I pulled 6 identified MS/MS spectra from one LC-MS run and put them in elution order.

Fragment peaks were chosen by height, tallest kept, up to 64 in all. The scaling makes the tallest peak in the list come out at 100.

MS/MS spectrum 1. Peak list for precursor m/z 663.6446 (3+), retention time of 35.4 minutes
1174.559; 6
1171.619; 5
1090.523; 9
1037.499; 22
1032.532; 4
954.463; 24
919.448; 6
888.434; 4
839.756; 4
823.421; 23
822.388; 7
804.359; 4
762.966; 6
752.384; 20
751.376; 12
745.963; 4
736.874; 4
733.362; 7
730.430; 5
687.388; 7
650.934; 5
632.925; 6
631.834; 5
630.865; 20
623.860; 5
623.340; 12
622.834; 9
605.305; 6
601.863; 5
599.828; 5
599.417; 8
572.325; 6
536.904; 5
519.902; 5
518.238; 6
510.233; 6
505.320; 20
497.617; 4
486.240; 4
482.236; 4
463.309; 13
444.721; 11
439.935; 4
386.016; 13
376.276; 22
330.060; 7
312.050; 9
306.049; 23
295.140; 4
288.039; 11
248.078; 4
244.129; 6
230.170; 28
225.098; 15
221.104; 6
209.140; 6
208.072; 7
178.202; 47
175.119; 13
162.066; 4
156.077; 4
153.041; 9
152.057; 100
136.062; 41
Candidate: HSVGELQHM[Oxidation]MAEC[Carbamidomethyl]SK[TMT6plex]
Reliability: near certain
Marked peaks: 225.098 b2+; 230.170 whole tag; 244.129 SVG internal; 376.276 y1+; 444.721 b8++; 463.309 y2+; 482.236 a5+; 510.233 b5+; 518.238 b9++; 605.305 b6-H2O+; 623.340 y3+; 733.362 b7-H2O+; 751.376 b7+; 752.384 y4+; 823.421 y5+; 888.434 b8+; 954.463 y6+; 1037.499 y7-CH4SO+; 1174.559 y8-CH4SO+

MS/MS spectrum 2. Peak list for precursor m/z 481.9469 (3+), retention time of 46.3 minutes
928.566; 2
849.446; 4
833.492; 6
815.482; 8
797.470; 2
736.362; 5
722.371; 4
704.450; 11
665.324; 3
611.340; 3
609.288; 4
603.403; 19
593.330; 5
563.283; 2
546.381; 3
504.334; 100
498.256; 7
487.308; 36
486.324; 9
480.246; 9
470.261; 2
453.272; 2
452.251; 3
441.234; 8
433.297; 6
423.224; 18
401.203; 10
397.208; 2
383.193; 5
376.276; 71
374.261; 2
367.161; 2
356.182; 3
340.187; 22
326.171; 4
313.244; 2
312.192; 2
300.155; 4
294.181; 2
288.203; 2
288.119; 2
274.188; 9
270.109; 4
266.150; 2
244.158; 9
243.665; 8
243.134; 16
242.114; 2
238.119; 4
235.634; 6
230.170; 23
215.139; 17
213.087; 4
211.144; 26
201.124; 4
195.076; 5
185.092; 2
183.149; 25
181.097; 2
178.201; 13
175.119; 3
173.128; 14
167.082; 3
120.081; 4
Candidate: IEGTPLETVQK[TMT6plex]
Reliability: near certain
Marked peaks: 173.128 TV-CO internal; 183.149 PL-CO internal; 201.124 TV internal; 211.144 PL internal; 215.139 a2+; 230.170 whole tag; 243.134 b2+; 244.158 y2-NH3++; 270.109 EGT-H2O internal; 288.119 EGT internal; 294.181 TPL-H2O internal; 300.155 b3+; 312.192 TPL internal; 340.187 PLE internal; 376.276 y1+; 383.193 b4-H2O+; 401.203 b4+; 441.234 TPLE internal; 470.261 a5+; 480.246 b5-H2O+; 486.324 y2-H2O+; 487.308 y2-NH3+; 498.256 b5+; 504.334 y2+; 593.330 b6-H2O+; 603.403 y3+; 611.340 b6+; 704.450 y4+; 722.371 b7-H2O+; 815.482 y5-H2O+; 833.492 y5+; 928.566 y6-H2O+

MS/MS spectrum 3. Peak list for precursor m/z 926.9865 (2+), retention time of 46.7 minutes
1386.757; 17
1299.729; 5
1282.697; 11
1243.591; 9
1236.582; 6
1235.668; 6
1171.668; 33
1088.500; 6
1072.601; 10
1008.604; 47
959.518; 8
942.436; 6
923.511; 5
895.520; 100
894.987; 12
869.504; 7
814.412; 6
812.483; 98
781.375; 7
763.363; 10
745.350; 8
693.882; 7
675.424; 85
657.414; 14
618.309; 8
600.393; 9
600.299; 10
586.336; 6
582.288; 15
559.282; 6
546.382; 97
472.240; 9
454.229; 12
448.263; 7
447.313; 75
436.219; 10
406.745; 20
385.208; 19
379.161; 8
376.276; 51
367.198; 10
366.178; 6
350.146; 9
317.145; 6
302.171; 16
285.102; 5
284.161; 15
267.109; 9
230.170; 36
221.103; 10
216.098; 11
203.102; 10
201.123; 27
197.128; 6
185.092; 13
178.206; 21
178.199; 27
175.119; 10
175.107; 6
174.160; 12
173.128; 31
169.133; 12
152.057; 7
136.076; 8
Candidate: SLTTSQYLM[Oxidation]HEVAK[TMT6plex]
Reliability: near certain
Marked peaks: 136.076 imm(Y); 173.128 a2+; 175.107 TT-CO internal; 185.092 TT-H2O internal; 201.123 b2+; 203.102 TT internal; 216.098 SQ internal; 230.170 whole tag; 267.109 HE internal; 284.161 b3-H2O+; 285.102 M[Oxidation]H internal; 302.171 b3+; 317.145 TSQ internal; 366.178 HEV internal; 376.276 y1+; 379.161 SQY internal; 385.208 b4-H2O+; 447.313 y2+; 472.240 b5-H2O+; 546.382 y3+; 600.299 b6-H2O+; 618.309 b6+; 657.414 y4-H2O+; 675.424 y4+; 763.363 b7-H2O+; 781.375 b7+; 812.483 y5+; 894.987 precursor-CH4SO++; 895.520 y6-CH4SO+; 959.518 y6+; 1008.604 y7-CH4SO+; 1072.601 y7+; 1171.668 y8-CH4SO+; 1235.668 y8+; 1243.591 b11-CH4SO+; 1299.729 y9-CH4SO+; 1386.757 y10-CH4SO+

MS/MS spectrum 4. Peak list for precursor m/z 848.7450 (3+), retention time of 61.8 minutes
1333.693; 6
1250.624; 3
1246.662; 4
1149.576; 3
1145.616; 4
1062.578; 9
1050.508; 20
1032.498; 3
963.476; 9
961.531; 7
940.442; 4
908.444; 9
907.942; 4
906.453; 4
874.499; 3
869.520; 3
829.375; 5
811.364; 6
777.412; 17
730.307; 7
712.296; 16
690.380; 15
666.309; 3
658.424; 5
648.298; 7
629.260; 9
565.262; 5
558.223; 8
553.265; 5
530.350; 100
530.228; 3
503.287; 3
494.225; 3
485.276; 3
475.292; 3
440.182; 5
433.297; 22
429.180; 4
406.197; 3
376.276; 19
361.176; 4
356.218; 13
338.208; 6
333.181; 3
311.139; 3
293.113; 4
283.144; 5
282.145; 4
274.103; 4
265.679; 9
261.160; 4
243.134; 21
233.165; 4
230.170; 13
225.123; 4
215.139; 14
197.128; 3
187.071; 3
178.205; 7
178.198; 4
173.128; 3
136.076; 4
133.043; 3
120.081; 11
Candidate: ELLFYPPSM[Oxidation]EATVSGESC[Carbamidomethyl]PGK[TMT6plex]
Reliability: very likely
Marked peaks: 120.081 imm(F); 133.043 imm(C(cam)); 136.076 imm(Y); 187.071 GE internal; 215.139 a2+; 225.123 b2-H2O+; 230.170 whole tag; 233.165 LF-CO internal; 243.134 b2+; 261.160 LF internal; 265.679 y3++; 274.103 SGE internal; 282.145 PPS internal; 283.144 FY-CO internal; 311.139 FY internal; 338.208 b3-H2O+; 356.218 b3+; 376.276 y1+; 429.180 PPSM[Oxidation] internal; 433.297 y2+; 475.292 a4+; 485.276 b4-H2O+; 503.287 b4+; 530.350 y3+; 558.223 PPSM[Oxidation]E internal; 629.260 PPSM[Oxidation]EA internal; 690.380 y4+; 777.412 y5+; 906.453 y6+; 963.476 y7+; 1032.498 y8-H2O+; 1050.508 y8+; 1149.576 y9+; 1250.624 y10+

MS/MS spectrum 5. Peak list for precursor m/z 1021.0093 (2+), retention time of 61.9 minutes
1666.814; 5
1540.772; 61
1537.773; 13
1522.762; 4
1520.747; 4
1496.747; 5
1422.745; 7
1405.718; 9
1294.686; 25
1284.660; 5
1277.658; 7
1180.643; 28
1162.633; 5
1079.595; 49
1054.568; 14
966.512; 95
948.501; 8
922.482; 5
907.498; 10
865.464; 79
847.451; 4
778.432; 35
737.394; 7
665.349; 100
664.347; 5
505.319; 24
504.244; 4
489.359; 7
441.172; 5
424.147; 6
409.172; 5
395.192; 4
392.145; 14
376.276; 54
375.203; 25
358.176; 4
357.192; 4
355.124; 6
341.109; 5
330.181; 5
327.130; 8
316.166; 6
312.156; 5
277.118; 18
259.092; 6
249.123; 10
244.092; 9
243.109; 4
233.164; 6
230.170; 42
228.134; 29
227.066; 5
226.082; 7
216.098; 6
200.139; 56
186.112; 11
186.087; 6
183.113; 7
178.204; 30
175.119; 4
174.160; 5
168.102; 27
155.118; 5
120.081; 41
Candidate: NLFEDQNTLTSIC[Carbamidomethyl]EK[TMT6plex]
Reliability: near certain
Marked peaks: 120.081 imm(F); 200.139 a2+; 216.098 NT internal; 228.134 b2+; 230.170 whole tag; 243.109 QN internal; 244.092 DQ internal; 249.123 FE-CO internal; 277.118 FE internal; 357.192 b3-H2O+; 358.176 b3-NH3+; 375.203 b3+; 376.276 y1+; 392.145 FED internal; 504.244 b4+; 505.319 y2+; 665.349 y3+; 778.432 y4+; 847.451 y5-H2O+; 865.464 y5+; 948.501 y6-H2O+; 966.512 y6+; 1079.595 y7+; 1162.633 y8-H2O+; 1180.643 y8+; 1277.658 y9-NH3+; 1294.686 y9+; 1405.718 y10-NH3+; 1422.745 y10+; 1520.747 y11-NH3+; 1537.773 y11+; 1666.814 y12+

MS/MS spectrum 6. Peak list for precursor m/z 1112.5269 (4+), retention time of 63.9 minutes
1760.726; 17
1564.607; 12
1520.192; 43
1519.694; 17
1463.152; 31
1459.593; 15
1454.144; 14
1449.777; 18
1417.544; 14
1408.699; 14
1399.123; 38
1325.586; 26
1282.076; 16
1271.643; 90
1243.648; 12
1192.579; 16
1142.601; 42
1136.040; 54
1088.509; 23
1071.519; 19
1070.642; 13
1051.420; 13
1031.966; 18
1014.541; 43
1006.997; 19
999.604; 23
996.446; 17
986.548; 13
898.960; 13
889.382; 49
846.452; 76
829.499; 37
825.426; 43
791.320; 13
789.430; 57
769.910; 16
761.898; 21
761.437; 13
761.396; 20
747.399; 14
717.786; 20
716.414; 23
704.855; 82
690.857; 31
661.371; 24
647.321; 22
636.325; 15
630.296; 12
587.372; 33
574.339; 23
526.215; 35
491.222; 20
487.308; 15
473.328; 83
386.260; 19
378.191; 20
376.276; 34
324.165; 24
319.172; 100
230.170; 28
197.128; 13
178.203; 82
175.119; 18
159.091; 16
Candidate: [TMT6plex]-GVTSSQGPAQEHLQFSEEELALTPVFPNGDC[Carbamidomethyl]EDRGN[Deamidated]GSR as its M+1 isotope
Reliability: very likely
Marked peaks: 175.119 y1+; 197.128 PV internal; 230.170 whole tag; 319.172 y3+; 324.165 y6++; 386.260 b2+; 487.308 b3+; 491.222 y5+; 526.215 y9++; 574.339 b4+; 630.296 y6-NH3+; 647.321 y6+; 661.371 b5+; 704.855 b12++; 717.786 y13++; 761.396 b13++; 761.437 a6+; 761.898 b13++ iso1; 789.430 b6+; 791.320 y14++; 825.426 b14++; 846.452 b7+; 889.382 y16++; 898.960 b15++; 986.548 a9+; 996.446 y18++; 1006.997 b17++; 1014.541 b9+; 1031.966 y19++; 1051.420 y9+; 1071.519 b18++; 1088.509 y20++; 1136.040 b19++; 1142.601 b10+; 1192.579 b20++; 1243.648 a11+; 1271.643 b11+; 1282.076 y23++; 1325.586 y24++; 1399.123 y25++; 1408.699 b12+; 1417.544 y13-NH3+; 1454.144 y26-H2O++; 1463.152 y26++; 1519.694 y27++; 1520.192 y27++ iso1; 1564.607 y14-NH3+; 1760.726 y16-NH3+

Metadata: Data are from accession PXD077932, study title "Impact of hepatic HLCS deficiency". The sample material stems from Mus musculus. Conditions of this sample: run type: fraction series; material: liver; genotype: Hlcs floxed; time: 24 h fasted; tmt mix: eGFP-injected control and iCre-injected Hlcs liver knockout; fraction: 18. The sample was digested using trypsin. Fragmentation was carried out by HCD, with Orbitrap Fusion Lumos as the instrument.